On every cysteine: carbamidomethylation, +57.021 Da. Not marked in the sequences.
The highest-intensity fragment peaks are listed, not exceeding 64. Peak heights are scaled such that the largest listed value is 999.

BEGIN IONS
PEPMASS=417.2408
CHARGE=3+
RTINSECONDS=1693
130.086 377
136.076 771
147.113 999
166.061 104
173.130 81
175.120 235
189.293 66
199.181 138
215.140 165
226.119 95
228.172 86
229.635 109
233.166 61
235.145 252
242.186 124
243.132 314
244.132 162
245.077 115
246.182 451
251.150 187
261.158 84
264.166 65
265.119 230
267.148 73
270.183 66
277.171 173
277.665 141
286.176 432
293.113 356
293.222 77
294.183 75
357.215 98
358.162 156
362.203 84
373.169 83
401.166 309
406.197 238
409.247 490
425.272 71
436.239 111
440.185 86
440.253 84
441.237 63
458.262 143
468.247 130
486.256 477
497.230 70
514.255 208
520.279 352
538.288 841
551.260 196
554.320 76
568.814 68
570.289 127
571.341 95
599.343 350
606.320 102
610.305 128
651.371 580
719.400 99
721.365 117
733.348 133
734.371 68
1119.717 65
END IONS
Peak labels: 130.086 = y1-17, 136.076 = immonium Y, 147.113 = y1, 215.140 = int. EI-28, 228.172 = y2-18, 242.186 = b2, 243.132 = int. EI, 245.077 = int. DE, 246.182 = y2, 265.119 = int. EY-28, 293.113 = int. EY, 357.215 = b3, 358.162 = int. DEI, 406.197 = int. LEY, 409.247 = y3, 458.262 = a4, 468.247 = b4-18, 486.256 = b4, 520.279 = y4-18, 538.288 = y4, 568.814 = y9(2+), 599.343 = b5, 651.371 = y5
Interpretation: LKDEILEYVK (99%)
PTMs: none
Elemental formula: C58H96N12O18
Theoretical neutral mass: 1248.6966 Da
Measured neutral mass: 1248.701 Da

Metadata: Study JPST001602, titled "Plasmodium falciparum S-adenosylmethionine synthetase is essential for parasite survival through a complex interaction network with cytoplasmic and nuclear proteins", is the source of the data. Experimental condition: organism: Plasmodium falciparum; strain: NF54; extract: streptavidin pull-down of biotinylated proteins; method: nanoLC-MS/MS Orbitrap Exploris 480 DDA positive mode. The sample was digested using trypsin. The data were collected using HCD fragmentation.